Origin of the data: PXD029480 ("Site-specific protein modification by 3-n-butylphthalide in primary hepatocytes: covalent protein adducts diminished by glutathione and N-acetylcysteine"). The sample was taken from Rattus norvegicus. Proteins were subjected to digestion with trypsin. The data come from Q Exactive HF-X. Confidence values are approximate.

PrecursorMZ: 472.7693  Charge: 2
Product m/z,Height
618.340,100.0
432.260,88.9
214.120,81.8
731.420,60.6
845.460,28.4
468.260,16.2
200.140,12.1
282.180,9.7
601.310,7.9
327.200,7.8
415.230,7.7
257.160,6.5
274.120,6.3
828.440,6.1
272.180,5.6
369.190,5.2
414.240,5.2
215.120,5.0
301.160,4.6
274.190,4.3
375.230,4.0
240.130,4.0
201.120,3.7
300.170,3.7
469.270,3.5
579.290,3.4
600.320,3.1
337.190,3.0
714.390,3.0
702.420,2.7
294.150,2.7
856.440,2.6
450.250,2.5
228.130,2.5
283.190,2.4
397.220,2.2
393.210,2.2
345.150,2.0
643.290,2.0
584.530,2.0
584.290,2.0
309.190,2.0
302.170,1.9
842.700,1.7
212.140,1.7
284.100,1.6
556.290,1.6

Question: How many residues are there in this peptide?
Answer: 8 residues.

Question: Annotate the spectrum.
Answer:
  214.120 b2
  257.160 y2-NH3
  274.190 y2
  300.170 int. LW
  301.160 y5-NH3++
  309.190 b3-H2O
  327.200 b3
  375.230 y3
  414.240 y4-H2O
  415.230 y4-NH3
  432.260 y4
  600.320 y5-H2O
  601.310 y5-NH3
  618.340 y5
  714.390 y6-NH3
  731.420 y6
  828.440 y7-NH3
  845.460 y7

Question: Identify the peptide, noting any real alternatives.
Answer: VNLWGTVR
Match probability: 0.99
Close rivals: n/a

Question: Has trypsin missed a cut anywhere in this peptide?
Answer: No site was missed.